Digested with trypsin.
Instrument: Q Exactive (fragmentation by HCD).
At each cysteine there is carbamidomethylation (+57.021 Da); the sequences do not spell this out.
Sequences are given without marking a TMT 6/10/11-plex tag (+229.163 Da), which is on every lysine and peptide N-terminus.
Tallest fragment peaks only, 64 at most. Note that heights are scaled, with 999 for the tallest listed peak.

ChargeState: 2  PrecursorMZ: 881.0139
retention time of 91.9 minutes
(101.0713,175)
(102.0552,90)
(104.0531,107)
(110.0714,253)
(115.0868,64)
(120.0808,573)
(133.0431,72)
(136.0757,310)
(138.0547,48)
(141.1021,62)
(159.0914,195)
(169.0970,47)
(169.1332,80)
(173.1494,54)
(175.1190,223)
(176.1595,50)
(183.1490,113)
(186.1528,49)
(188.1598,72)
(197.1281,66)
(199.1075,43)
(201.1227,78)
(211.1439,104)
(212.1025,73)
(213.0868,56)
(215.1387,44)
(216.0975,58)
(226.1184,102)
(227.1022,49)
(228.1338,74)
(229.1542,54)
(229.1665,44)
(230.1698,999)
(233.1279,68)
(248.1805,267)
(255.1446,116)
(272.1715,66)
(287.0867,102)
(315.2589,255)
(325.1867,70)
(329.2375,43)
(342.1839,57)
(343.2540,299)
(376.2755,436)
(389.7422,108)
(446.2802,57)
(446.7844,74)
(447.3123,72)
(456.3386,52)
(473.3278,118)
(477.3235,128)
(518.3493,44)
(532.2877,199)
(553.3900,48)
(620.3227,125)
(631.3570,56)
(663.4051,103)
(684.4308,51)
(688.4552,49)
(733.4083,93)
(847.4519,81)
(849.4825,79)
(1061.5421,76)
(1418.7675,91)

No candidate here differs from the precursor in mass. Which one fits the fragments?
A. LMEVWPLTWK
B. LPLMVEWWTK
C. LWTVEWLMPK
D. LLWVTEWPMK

The peptide is LPLMVEWWTK (B). Matches among the b and y ions: 4 for A, 8 for B, 4 for C and 4 for D.

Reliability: 99%
Fragment assignments: 102.0552: immonium E | 104.0531: immonium M | 159.0914: immonium W | 230.1698: tag ion | 315.2589: a1 | 342.1839: internal-PLM | 343.2540: b1 | 376.2755: y1 | 477.3235: y2 | 553.3900: b3 | 663.4051: y3 | 684.4308: b4 | 849.4825: y4 | 1418.7675: y9